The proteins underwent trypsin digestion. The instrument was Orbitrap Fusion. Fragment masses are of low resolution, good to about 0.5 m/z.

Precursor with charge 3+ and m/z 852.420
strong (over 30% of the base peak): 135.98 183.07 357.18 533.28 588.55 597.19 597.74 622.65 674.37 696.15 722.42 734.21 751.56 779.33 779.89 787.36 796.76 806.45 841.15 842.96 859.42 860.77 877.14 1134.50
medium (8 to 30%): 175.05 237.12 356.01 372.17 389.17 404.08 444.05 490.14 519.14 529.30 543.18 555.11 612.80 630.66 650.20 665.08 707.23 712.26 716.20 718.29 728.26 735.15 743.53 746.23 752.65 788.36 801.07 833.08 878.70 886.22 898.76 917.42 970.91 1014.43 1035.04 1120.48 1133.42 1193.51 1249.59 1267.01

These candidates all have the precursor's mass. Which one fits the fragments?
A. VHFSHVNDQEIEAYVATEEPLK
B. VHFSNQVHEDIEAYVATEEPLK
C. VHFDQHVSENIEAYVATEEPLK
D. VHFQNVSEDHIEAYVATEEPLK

Option: A; peptide: VHFSHVNDQEIEAYVATEEPLK. Count the b and y ions that match: 15 for A, 13 for B, 13 for C and 13 for D.

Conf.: 99%
Matched peaks: 357.18: y3; 716.20: y6; 787.36: y7; 444.05: y8(2+); 1120.48: y10; 1249.59: y11; 746.23: y13(2+); 237.12: b2; 707.23: b6; 1193.51: b10; 597.19: b10(2+); 718.29: b12(2+); 970.91: b17(2+); 135.98: Y immonium